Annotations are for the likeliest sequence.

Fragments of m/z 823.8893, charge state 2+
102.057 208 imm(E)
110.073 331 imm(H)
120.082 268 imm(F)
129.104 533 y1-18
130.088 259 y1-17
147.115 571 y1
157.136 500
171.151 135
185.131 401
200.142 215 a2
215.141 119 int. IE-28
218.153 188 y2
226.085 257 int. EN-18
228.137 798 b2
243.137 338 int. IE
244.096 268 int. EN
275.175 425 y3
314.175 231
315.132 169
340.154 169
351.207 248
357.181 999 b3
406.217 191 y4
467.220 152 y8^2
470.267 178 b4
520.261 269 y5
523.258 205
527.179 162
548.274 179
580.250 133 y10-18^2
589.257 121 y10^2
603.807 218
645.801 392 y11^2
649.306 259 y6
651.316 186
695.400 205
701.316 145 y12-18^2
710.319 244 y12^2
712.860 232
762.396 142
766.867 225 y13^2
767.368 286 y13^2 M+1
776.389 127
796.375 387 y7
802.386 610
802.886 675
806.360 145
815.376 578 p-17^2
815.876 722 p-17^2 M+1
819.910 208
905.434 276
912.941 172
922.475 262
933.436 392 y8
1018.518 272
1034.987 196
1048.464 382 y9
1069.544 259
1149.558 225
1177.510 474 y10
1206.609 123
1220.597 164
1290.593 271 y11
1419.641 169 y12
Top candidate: (carb)-AIELEDHFENMGAK
Estimated confidence: 0.85
Mods: carbamylation on the N-terminus; Chemical formula: C70H107N19O25S; Calculated mass: 1645.7406 Da; Error: +14.2 ppm; Observed mass: 1645.764 Da

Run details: Sample details: material: bacterial cells; medium: meat simulation medium; time: exponential growth phase. Digestion: trypsin. Spectra were recorded on Q Exactive HF-X using HCD fragmentation.